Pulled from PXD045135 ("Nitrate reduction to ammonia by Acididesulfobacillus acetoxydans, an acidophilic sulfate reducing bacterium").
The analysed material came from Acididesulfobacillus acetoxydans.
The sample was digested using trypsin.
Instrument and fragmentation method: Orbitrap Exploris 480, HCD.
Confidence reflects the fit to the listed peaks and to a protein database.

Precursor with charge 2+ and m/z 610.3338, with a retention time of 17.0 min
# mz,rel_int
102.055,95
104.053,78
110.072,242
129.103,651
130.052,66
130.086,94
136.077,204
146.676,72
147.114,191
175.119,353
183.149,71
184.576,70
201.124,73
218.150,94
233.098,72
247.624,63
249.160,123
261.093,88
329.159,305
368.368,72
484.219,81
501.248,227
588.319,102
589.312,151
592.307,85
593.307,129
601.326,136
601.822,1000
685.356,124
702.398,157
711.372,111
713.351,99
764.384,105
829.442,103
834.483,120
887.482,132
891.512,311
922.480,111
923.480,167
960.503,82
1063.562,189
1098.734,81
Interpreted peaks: 175.119: y(1); 891.512: y(8); 1063.562: y(10); 329.159: b(3); 589.312: b(5); 702.398: b(6); 887.482: b(8); 501.248: y(5)-NH3; 601.326: prec-H2O 2+; 601.822: prec-NH3 2+
Suggested sequence: RGDFLLGQGTR
Match confidence: very strong, 99%
Monoisotopic mass: 1218.6469 Da | Precursor mass error: +5.0 ppm | Share of listed intensity explained: 43% | Bond coverage: 6 of 10 | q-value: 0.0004 | Source protein: Molybdopterin molybdenumtransferase (DEACI_0233, A0A8S0X148) | Precursor neutral mass: 1218.653 Da | Order taken from the database: G2-D3, F4-L5, G7-Q8, G9-T10